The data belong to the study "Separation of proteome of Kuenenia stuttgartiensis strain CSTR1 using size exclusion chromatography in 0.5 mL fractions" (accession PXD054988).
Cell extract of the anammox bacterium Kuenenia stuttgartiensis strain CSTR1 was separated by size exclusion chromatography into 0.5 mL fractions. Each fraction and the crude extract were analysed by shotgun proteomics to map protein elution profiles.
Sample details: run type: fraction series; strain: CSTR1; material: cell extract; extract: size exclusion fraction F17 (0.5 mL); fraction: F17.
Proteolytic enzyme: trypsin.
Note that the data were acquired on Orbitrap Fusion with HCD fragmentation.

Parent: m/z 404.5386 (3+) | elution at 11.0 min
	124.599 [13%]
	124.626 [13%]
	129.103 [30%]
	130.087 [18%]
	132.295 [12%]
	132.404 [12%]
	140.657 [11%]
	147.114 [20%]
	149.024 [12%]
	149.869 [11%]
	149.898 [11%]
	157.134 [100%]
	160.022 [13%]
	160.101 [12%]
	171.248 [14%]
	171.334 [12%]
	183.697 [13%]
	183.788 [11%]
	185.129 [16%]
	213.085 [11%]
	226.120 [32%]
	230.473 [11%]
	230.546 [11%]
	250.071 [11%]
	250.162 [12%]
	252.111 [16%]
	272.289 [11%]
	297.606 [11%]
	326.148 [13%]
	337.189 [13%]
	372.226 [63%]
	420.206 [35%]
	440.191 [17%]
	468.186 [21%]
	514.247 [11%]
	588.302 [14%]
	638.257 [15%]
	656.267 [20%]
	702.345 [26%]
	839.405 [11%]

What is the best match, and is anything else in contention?
ALSTHNSEPQK, probability 0.99

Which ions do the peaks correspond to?
147.114: y1 +K, 372.226: y3 +PQ, 588.302: y5 +SE, 702.345: y6 +N, 839.405: y7 +H, 420.206: y7++, 514.247: y9++ +ST, 185.129: b2 +AL, 129.103: y1-H2O, 130.087: y1-NH3, 157.134: a2, 226.120: internal PQ, 252.111: internal HN, 326.148: internal STH, 440.191: internal STHN, 468.186: internal HNSE

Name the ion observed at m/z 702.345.
For m/z 702.345, the assignment is y6: the last 6 residues (NSEPQK), charge 1+.

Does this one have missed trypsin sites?
Missed sites: 0.

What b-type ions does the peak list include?
b2.